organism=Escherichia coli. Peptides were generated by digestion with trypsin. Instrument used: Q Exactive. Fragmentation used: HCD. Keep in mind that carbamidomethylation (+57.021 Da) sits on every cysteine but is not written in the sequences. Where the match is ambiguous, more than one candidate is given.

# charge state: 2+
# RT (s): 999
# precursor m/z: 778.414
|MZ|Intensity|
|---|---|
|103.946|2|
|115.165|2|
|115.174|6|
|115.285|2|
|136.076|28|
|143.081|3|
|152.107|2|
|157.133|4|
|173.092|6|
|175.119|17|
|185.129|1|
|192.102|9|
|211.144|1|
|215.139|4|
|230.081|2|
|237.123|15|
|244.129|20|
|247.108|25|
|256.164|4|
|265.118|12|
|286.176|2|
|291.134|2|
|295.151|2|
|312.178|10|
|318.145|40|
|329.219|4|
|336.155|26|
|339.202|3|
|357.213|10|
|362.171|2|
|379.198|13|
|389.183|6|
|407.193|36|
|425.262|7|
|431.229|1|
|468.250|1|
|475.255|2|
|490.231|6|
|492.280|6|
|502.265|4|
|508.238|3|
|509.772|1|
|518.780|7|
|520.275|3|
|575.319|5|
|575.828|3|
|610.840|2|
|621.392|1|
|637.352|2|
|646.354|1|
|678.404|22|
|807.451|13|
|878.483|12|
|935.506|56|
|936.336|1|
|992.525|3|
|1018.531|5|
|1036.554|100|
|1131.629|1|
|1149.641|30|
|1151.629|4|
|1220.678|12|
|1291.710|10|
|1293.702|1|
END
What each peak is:
y1 +R 175.119
y2 +H 312.178
y3 +I 425.262
y5 +GK[Crotonyl] 678.404
y6 +E 807.451
y7 +A 878.483
y8 +G 935.506
y9 +T 1036.554
y9++ 518.780
y10 +I 1149.641
y10++ 575.319
y11 +A 1220.678
y11++ 610.840
y12 +A 1291.710
y12++ 646.354
b2 +YT 265.118
b3 +A 336.155
b4 +A 407.193
b5 +I 520.275
y2-NH3 295.151
y7-NH3++ 431.229
y9-H2O++ 509.772
y10-H2O 1131.629
y12-H2O++ 637.352
b2-H2O 247.108
b3-H2O 318.145
b4-H2O 389.183
b5-H2O 502.265
a2 237.123
a4 379.198
a5 492.280
internal-AA 143.081
internal-AI-CO 157.133
internal-TA 173.092
internal-AI 185.129
internal-IT 215.139
internal-TAA 244.129
internal-AAI 256.164
internal-AIT 286.176
internal-TAAI 357.213
immonium Y 136.076
Call: YTAAITGAEGK[Crotonyl]IHR
Certainty: 99%
Monoisotopic mass: 1554.8154 Da | Bond coverage: 11 of 13 | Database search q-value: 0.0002 | Source protein: Small ribosomal subunit protein bS6 (rpsF, P0A4D1) | Species: Escherichia coli